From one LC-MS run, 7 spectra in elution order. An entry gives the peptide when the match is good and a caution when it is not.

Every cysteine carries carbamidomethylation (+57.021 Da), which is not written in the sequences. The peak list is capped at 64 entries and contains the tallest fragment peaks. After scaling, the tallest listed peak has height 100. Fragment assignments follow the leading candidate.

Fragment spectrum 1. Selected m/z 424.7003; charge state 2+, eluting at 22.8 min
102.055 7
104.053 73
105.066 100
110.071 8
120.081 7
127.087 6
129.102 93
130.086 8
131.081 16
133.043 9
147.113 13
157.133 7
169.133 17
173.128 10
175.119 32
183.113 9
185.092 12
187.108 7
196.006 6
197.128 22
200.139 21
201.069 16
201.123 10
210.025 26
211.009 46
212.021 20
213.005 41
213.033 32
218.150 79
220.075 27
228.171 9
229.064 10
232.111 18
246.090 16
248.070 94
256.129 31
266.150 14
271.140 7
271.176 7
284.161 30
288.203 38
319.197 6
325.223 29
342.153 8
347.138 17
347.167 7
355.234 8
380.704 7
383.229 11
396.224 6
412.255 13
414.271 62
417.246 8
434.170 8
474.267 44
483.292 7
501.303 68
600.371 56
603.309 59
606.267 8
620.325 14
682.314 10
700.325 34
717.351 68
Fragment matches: {"y(1) +R": 175.119, "y(2) +L": 288.203, "y(3) +E": 417.246, "y(4) +G": 474.267, "y(5) +E": 603.309, "y(6) +N": 717.351, "b(2) +MN": 246.090, "y(2)-NH3": 271.176, "y(6)-NH3": 700.325, "b(2)-NH3": 229.064, "a(3)": 347.138, "immonium E": 102.055, "immonium M": 104.053}
What it could be:
1. MNEGELR - firm
Elemental formula: C33H57N11O13S
Backbone bonds with an ion: 6 of 6
From protein: Protein deacetylase HDAC6 (HDAC6, Q9UBN7)

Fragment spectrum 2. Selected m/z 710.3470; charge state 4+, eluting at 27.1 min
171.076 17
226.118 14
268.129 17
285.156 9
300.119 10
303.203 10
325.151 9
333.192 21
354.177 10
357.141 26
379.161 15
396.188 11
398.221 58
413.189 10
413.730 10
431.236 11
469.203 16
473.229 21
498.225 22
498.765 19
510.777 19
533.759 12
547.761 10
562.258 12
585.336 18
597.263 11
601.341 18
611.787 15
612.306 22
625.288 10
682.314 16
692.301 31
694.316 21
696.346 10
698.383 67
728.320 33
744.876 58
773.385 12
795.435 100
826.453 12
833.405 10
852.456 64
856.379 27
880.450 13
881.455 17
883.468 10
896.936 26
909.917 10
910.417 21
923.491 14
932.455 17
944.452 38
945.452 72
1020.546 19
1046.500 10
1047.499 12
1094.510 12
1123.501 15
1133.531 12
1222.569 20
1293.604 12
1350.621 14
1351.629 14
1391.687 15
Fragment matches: {"y(3) +GVK": 303.203, "y(6) +GPQ": 585.336, "y(7) +P(+15.99)": 698.383, "y(8) +P": 795.435, "y(8)(2+)": 398.221, "y(9) +G": 852.456, "y(10) +A": 923.491, "y(11) +P": 1020.546, "y(11)(2+)": 510.777, "y(16)": 1391.687, "y(16)(2+)": 696.346, "y(17)(2+) +P": 744.876, "y(18)(2+) +G": 773.385, "b(10)": 856.379, "b(13) +PP(+15.99)G": 1123.501, "b(13)(2+)": 562.258, "b(14) +V": 1222.569, "b(14)(2+)": 611.787, "b(15) +A": 1293.604, "b(16) +G": 1350.621, "b(22)(2+)": 909.917, "y(27)-NH3(2+)": 1133.531, "int(P(+15.99)G)": 171.076, "int(PQ)": 226.118, "int(GPP(+15.99))": 268.129, "int(QGV)": 285.156, "int(P(+15.99)GE)": 300.119, "int(GGPP(+15.99))": 325.151, "int(P(+15.99)GPQ)": 396.188, "int(PP(+15.99)GGSG)": 469.203, "b(22)(2+) M+1": 910.417, "b(16) M+1": 1351.629}
What it could be:
1. GAP(+15.99)GEKGEGGPP(+15.99)GVAGPP(+15.99)GGSGPAGPP(+15.99)GPQGVK - speculative

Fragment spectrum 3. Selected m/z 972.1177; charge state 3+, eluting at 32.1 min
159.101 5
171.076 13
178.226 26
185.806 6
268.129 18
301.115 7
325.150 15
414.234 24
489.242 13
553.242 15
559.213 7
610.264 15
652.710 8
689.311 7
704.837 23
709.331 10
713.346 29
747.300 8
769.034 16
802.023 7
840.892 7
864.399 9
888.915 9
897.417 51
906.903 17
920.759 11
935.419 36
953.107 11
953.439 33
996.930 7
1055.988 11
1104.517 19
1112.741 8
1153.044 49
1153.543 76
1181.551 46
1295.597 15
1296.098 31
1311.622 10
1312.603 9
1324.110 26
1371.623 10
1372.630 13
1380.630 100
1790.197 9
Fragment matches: {"y(5)": 489.242, "y(19)(2+)": 906.903, "y(20)(2+) +G": 935.419, "y(23)(2+) +GLA": 1055.988, "y(24)(2+) +P": 1104.517, "y(25)(2+) +P": 1153.044, "y(26)(2+) +G": 1181.551, "y(28)(2+) +PM": 1295.597, "y(29)(2+) +G": 1324.110, "y(30)(2+) +P": 1372.630, "y(31)(3+) +P(+15.99)": 953.107, "b(2) +GP(+15.99)": 171.076, "b(3) +P": 268.129, "b(4) +G": 325.150, "b(6) +PM": 553.242, "b(7) +G": 610.264, "y(31)(3+) M+1": 953.439, "y(25)(2+) M+1": 1153.543, "y(28)(2+) M+1": 1296.098}
What it could be:
1. GP(+15.99)PGPMGPPGLAGPP(+15.99)GESGREGAP(+15.99)GAEGSP(+15.99)GR - speculative
2. GPP(+15.99)GPMGPPGLAGP(+15.99)P(+15.99)GESGREGAPGAEGSP(+15.99)GR - speculative

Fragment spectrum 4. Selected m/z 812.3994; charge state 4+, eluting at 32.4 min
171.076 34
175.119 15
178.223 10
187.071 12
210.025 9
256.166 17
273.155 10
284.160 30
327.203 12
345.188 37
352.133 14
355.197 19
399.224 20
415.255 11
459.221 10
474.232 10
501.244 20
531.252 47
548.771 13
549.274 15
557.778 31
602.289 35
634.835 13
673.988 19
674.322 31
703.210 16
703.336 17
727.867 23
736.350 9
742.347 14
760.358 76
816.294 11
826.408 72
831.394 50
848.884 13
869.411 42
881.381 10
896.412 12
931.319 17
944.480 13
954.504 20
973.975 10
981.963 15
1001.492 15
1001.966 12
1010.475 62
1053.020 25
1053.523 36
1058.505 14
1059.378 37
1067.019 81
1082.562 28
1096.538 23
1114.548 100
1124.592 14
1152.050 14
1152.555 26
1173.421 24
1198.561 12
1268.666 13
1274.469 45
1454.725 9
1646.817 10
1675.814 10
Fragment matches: {"y(1) +R": 175.119, "y(3) +P(+15.99)G": 345.188, "y(4) +E": 474.232, "y(5) +G": 531.252, "y(6) +A": 602.289, "y(7) +T": 703.336, "y(8) +G": 760.358, "y(9) +A": 831.394, "y(10) +L": 944.480, "y(11) +G": 1001.492, "y(12) +P(+15.99)": 1114.548, "y(12)(2+)": 557.778, "b(2) +GE": 187.071, "b(5) +SGK": 459.221, "b(19)(2+)": 869.411, "b(21)(2+) +PQ": 981.963, "b(22)(2+) +G": 1010.475, "b(22)(3+)": 673.988, "b(23)(2+) +L": 1067.019, "b(25)(2+) +P(+15.99)G": 1152.050, "y(8)-H2O": 742.347, "y(12)-H2O": 1096.538, "y(12)-H2O(2+)": 548.771, "b(22)-NH3(2+)": 1001.966, "b(23)-NH3(2+)": 1058.505, "int(P(+15.99)G)": 171.076, "int(SGK)": 273.155, "int(GLP(+15.99))": 284.160, "int(P(+15.99)GLA)": 355.197, "y(12)-H2O(2+) M+1": 549.274, "b(22)(3+) M+1": 674.322, "b(25)(2+) M+1": 1152.555}
What it could be:
1. GESGKP(+15.99)GANGLSGERGPP(+15.99)GPQGLP(+15.99)GLAGTAGEP(+15.99)GR - speculative
2. GESGKPGANGLSGERGP(+15.99)P(+15.99)GPQGLP(+15.99)GLAGTAGEP(+15.99)GR - speculative

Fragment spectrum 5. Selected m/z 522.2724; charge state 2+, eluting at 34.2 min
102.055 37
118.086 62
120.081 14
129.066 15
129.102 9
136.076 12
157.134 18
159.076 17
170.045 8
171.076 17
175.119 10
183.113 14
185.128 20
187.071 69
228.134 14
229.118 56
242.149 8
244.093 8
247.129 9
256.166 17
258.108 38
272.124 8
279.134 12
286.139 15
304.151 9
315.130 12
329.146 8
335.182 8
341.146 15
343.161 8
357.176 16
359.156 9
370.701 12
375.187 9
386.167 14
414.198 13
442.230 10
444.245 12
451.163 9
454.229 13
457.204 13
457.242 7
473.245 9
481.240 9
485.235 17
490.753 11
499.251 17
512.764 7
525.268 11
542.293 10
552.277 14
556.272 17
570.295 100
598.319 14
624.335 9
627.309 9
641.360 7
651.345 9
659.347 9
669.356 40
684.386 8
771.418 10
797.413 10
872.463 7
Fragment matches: {"y(1) +V": 118.086, "y(2) +E": 247.129, "y(3) +G": 304.151, "y(4) +A": 375.187, "b(2) +LA": 185.128, "b(3) +A": 256.166, "b(5) +AD": 442.230, "b(6) +G": 499.251, "b(8) +AV": 669.356, "b(10) +AG": 797.413, "y(2)-H2O": 229.118, "y(3)-H2O": 286.139, "y(4)-H2O": 357.176, "b(6)-H2O": 481.240, "b(7)-H2O": 552.277, "b(8)-H2O": 651.345, "a(2)": 157.134, "a(8)": 641.360, "int(GA)": 129.066, "int(AD-CO)": 159.076, "int(AD)": 187.071, "int(GAV)": 228.134, "int(AVA)": 242.149, "int(ADG)": 244.093, "int(AAD)": 258.108, "int(AADG)": 315.130, "int(AAAD)": 329.146, "int(DGAV)": 343.161, "immonium E": 102.055}
What it could be:
1. LAAADGAVAGEV - firm
Elemental formula: C44H74N12O17
Backbone bonds with an ion: 8 of 11
From protein: Angiopoietin-related protein 6 (ANGPTL6, Q8NI99)

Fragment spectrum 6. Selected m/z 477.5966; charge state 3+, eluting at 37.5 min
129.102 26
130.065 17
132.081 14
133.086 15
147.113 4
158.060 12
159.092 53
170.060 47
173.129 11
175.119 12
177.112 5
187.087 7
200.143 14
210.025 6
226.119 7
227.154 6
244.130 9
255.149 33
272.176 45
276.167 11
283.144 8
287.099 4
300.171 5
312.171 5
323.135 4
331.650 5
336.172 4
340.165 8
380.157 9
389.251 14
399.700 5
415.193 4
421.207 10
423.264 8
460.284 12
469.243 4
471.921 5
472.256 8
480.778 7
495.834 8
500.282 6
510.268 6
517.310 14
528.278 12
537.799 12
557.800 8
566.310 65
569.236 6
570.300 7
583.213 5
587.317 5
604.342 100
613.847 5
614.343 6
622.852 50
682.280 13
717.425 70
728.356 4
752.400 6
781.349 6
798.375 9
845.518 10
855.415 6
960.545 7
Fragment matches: {"y(1) +R": 175.119, "y(2) +T": 276.167, "y(3) +L": 389.251, "y(4) +Q": 517.310, "y(5) +S": 604.342, "y(6) +I": 717.425, "y(7) +K": 845.518, "y(7)(2+)": 423.264, "y(8) +D": 960.545, "y(8)(2+)": 480.778, "y(9)(2+) +N": 537.799, "y(10)(2+) +G": 566.310, "y(11)(2+) +L": 622.852, "b(2) +WL": 300.171, "y(4)-NH3": 500.282, "y(5)-NH3": 587.317, "y(10)-NH3(2+)": 557.800, "y(11)-H2O(2+)": 613.847, "y(11)-NH3(2+)": 614.343, "b(5)-NH3": 569.236, "a(2)": 272.176, "precursor-NH3(3+)": 471.921, "int(DK)": 244.130, "int(GND)": 287.099, "int(GNDK)": 415.193, "immonium W": 159.092, "precursor-NH3(3+) M+1": 472.256}
What it could be:
1. WLGNDKISQLTR - firm
Elemental formula: C63H103N19O19
Backbone bonds with an ion: 11 of 11
From protein: Fibrinogen beta chain (FGB, P02675)

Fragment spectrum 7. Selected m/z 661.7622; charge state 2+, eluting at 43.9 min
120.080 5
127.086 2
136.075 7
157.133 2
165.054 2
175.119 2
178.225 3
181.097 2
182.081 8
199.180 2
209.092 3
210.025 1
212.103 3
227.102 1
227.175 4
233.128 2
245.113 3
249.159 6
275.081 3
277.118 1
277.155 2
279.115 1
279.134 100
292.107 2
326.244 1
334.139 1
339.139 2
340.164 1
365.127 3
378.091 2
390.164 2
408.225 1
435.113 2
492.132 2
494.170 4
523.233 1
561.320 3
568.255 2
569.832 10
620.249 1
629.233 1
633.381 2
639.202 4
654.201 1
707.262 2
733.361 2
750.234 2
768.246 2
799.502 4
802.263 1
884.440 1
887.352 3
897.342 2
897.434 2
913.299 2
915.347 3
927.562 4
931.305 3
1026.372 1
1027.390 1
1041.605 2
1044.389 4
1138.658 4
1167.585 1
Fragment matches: {"y(1) +Y": 182.081, "y(2) +P": 279.134, "b(2) +YI": 277.155, "b(8)": 915.347, "b(9) +E": 1044.389, "y(3)-H2O": 390.164, "b(8)-H2O": 897.342, "b(9)-H2O": 1026.372, "a(2)": 249.159, "a(8)": 887.352, "int(EP-H2O)": 209.092, "int(EP)": 227.102, "int(GGC)": 275.081, "int(FE)": 277.118, "int(GFE)": 334.139, "int(CGF)": 365.127, "int(GCC)": 378.091, "int(GGCC)": 435.113, "int(CGFE)": 494.170, "immonium F": 120.080, "immonium Y": 136.075}
What it could be:
1. YIGGCCGFEPY - fair

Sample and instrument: The sample derives from Homo sapiens. The study characterizes the extracellular matrix of primary liver cancers (hepatocellular carcinoma and cholangiocarcinoma) by decellularizing tumor and adjacent liver tissue and profiling the matrix proteome, alongside mechanical testing. Tumor and adjacent non-tumor matrix scaffolds from patients were analyzed by label-free proteomics, some with repeat injections. Decellularized ECM scaffolds homogenized, reduced (DTT), alkylated (CAA), deglycosylated (PNGase F), trypsin digested in SDC, C18 stage-tip desalted; nanoLC-MS/MS on ReproSil C18, 90 min gradient, Orbitrap Fusion Lumos, positive mode, DDA with HCD. The enzyme used for digestion was trypsin. Spectra from Orbitrap Fusion Lumos, fragmentation method HCD.